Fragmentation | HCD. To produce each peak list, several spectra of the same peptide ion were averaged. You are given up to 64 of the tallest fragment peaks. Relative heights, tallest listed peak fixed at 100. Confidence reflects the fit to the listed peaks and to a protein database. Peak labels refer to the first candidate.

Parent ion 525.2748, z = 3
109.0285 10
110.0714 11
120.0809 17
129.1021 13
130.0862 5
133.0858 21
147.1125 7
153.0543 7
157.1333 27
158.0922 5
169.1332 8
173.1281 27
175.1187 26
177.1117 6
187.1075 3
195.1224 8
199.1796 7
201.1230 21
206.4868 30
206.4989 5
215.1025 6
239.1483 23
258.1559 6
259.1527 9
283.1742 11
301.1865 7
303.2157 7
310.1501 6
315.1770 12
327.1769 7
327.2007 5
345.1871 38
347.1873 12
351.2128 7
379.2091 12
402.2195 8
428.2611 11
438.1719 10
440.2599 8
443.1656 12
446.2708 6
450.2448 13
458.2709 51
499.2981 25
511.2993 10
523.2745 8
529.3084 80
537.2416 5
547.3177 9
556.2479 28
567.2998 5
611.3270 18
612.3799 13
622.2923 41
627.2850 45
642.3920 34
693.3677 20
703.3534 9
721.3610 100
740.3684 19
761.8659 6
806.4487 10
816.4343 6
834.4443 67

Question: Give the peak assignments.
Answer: 175.1187 y1, 443.1656 y3, 556.2479 y4, 627.2850 y5, 740.3684 y6, 379.2091 b4, 450.2448 b5, 622.2923 b7, 721.3610 b8, 834.4443 b9, 158.0922 y1-NH3, 258.1559 y2-H3PO4, 345.1871 y3-H3PO4, 458.2709 y4-H3PO4, 529.3084 y5-H3PO4, 642.3920 y6-H3PO4, 703.3534 b8-H2O, 816.4343 b9-H2O, 157.1333 a2, 351.2128 a4, 693.3677 a8, 806.4487 a9, 173.1281 int IS-CO, 187.1075 int DV-CO, 201.1230 int IS, 215.1025 int DV, 110.0714 immonium H

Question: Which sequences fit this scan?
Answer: ALGHAGDVLLAIST[Phospho]R 0.90; ALGHAGDVLLAIS[Phospho]TR 0.10
Positional isomers that this scan does not fully resolve.

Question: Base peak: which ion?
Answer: The m/z 721.3610 peak is b8, meaning the first 8 residues (ALGHAGDV), charge 1+.